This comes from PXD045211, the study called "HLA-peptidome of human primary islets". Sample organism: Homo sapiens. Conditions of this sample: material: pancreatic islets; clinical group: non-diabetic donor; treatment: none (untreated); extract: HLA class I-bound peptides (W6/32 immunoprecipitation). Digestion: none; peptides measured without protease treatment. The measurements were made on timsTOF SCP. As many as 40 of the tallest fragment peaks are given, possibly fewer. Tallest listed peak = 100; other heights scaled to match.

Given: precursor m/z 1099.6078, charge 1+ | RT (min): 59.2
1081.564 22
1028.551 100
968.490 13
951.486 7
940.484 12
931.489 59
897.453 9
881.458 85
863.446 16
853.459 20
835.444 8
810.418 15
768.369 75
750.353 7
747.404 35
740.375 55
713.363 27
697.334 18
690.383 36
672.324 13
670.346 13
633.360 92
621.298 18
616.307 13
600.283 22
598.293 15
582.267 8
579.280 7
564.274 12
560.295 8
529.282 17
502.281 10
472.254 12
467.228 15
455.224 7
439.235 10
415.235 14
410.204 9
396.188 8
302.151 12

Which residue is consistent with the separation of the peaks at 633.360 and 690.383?
For a gap of 57.023, the match is glycine (G), with residue mass 57.021.

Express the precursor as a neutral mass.
1098.601 Da = 1 × (m/z − 1.00728).

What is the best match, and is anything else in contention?
APPSGGPGFLSI (confidence 90%)

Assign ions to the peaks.
PGF internal = 302.151 | PPSGG internal = 396.188 | b5 = 410.204 | PGFL internal = 415.235 | a6 = 439.235 | b6 = 467.228 | b7 = 564.274 | b8 = 621.298 | y6 = 633.360 | y7 = 690.383 | a9 = 740.375 | y8 = 747.404 | b9-H2O = 750.353 | b9 = 768.369 | a10 = 853.459 | b10-H2O = 863.446 | b10 = 881.458 | y10 = 931.489 | a11 = 940.484 | b11 = 968.490 | y11 = 1028.551 | precursor-H2O = 1081.564

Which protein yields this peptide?
Complement C4-A (C4A, P0C0L4), residues 464 to 475 (shared; other genes: 1).

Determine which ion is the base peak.
m/z 1028.551 is y11: the last 11 residues (PPSGGPGFLSI), charge 1+.

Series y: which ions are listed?
y6, y7, y8, y10 and y11.

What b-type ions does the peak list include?
b5, b6, b7, b8, b9, b10 and b11.